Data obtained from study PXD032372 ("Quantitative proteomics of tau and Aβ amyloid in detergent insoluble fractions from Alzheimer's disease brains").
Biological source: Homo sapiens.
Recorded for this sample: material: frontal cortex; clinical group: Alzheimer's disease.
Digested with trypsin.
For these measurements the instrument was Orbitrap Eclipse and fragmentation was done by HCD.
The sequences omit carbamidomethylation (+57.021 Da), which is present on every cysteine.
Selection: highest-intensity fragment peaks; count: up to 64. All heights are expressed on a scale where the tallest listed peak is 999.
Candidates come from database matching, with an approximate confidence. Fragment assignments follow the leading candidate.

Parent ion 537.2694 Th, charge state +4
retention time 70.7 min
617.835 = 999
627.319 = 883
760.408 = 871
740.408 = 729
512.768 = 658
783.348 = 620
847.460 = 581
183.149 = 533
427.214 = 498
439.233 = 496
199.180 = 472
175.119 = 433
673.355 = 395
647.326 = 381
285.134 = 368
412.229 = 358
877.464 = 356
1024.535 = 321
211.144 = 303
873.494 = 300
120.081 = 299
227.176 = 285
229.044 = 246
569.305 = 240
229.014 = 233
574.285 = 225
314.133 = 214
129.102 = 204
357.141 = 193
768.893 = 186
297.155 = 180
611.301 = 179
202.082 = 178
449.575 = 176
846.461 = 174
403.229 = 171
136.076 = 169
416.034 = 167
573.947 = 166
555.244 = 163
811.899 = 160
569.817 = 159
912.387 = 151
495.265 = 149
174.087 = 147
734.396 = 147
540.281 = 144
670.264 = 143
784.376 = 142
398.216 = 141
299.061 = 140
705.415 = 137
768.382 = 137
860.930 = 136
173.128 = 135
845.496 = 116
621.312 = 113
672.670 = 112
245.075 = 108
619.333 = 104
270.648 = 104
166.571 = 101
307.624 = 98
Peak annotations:
- 175.119: y1 +R
- 403.229: y3 +ID
- 540.281: y4 +H
- 270.648: y4++
- 627.319: y5 +S
- 740.408: y6 +I
- 877.464: y7 +H
- 439.233: y7++
- 1024.535: y8 +F
- 512.768: y8++
- 569.305: y9++ +I
- 617.835: y10++ +P
- 412.229: y10+++
- 768.382: y13++ +GDE
- 811.899: y14++ +S
- 573.947: y15+++ +P
- 211.144: b2 +LP
- 427.214: b4 +TD
- 611.301: b6 +PS
- 783.348: b8 +GD
- 912.387: b9 +E
- 673.355: y11-H2O++
- 183.149: a2
- 245.075: int DE
- 285.134: int FH
- 314.133: int PTD
- 357.141: int DPSG
- 398.216: int IFH
- 555.244: int PTDPSG
- 120.081: imm. F
- 574.285: y15+++ iso1
Putative IDs:
1. LPTDPSGDEPIFHISHIDR: almost certain, 98%
Modified residues: none; Molecular formula: C95H144N26O31; Precursor error: -0.3 ppm; Intensity explained: 61%; Bonds covered: 14 of 18; Protein: Intersectin-1 (ITSN1, Q15811); Location: 1529-1547; Protein's organism: Homo sapiens; Precursor neutral mass: 2145.048 Da; Residues whose order the peaks leave open: L1-P2, T3-D4, G7-D8, I17-D18